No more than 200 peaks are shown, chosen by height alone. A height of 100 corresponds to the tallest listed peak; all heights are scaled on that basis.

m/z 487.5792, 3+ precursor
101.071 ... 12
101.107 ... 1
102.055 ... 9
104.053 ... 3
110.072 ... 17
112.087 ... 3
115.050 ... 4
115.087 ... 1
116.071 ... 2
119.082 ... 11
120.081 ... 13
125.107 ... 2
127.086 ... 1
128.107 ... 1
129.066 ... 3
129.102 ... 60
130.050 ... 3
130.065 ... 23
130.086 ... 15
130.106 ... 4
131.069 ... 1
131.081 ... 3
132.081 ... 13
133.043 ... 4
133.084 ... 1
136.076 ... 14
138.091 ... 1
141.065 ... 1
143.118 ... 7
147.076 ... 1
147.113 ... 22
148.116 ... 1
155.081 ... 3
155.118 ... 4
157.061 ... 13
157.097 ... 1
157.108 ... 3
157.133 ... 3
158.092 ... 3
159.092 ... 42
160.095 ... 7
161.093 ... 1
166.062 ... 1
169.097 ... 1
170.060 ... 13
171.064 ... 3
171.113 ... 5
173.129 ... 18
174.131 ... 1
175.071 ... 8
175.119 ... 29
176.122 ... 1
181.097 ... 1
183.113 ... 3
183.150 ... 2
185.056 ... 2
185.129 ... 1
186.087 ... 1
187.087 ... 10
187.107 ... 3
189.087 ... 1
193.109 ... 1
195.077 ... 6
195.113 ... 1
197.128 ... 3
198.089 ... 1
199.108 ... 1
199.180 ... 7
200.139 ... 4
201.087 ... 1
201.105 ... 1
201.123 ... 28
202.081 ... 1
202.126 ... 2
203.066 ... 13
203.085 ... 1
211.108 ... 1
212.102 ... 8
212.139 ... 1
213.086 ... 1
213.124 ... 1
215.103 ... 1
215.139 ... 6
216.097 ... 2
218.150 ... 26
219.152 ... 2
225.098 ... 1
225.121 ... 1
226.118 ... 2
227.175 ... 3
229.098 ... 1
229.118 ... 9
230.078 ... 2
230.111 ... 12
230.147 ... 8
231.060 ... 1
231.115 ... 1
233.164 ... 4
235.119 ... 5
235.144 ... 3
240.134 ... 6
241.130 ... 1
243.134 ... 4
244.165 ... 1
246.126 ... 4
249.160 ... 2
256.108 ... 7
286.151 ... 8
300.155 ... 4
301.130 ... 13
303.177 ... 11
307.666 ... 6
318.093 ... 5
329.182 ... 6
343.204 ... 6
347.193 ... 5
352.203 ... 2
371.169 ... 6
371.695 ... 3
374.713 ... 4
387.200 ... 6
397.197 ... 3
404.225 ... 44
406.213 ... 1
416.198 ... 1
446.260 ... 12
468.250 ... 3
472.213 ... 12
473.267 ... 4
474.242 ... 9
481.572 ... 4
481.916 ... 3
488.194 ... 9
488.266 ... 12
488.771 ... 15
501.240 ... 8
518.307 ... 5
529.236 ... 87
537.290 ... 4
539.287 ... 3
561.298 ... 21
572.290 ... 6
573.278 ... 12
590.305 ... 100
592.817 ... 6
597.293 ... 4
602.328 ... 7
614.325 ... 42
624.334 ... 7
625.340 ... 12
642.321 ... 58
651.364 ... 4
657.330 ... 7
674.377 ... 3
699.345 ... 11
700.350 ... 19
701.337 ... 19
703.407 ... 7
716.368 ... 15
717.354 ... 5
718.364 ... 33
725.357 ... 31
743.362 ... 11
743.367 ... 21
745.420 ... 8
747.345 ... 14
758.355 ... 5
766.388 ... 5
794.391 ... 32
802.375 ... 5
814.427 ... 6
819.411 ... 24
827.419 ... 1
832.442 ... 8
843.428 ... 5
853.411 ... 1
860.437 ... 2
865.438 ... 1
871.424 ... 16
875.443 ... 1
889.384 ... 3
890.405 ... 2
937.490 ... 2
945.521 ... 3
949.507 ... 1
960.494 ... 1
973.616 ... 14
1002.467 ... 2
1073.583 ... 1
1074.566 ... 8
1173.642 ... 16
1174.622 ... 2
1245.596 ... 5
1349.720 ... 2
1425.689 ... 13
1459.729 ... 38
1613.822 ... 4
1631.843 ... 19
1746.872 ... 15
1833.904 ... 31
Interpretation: REGEGITQWTQR
Est. probability: 0.99
Other contenders: -
Modifications: none | Molecular formula: C61H97N21O21 | Calculated mass: 1459.7168 Da | Share of listed intensity explained: 39% | Cleavages seen: 9 of 11 | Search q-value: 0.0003 | From protein: HMG box domain-containing protein (NEMVEDRAFT_v1g88472, A7RP25) | Position in protein: 134-145 | Taxon: Nematostella vectensis | Residues the ladder does not order: R1-E2, G3-E4
Fragment ions: 101.071 imm. Q; 102.055 imm. E; 112.087 imm. R-17; 157.108 y1-18; 158.092 y1-17; 159.092 imm. W; 160.095 imm. W M+1; 175.119 y1; 176.122 y1 M+1; 286.151 b2; 300.155 int. EGI; 303.177 y2; 387.200 y3-17; 404.225 y3; 472.213 b4; 481.572 p-18(3+); 501.240 a5; 529.236 b5; 572.290 y4-18; 573.278 y4-17; 590.305 y4; 614.325 a6; 642.321 b6; 700.350 y5-18; 701.337 y5-17; 718.364 y5; 725.357 b7-18; 743.367 b7; 819.411 y6; 843.428 a8; 853.411 b8-18; 871.424 b8

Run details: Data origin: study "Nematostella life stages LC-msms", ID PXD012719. Organism(s): Nematostella vectensis. Protease used: trypsin. Note that the instrument was Q Exactive. Peaks come from MaxQuant's processed lists, in which most multiply charged fragments are given as 1+.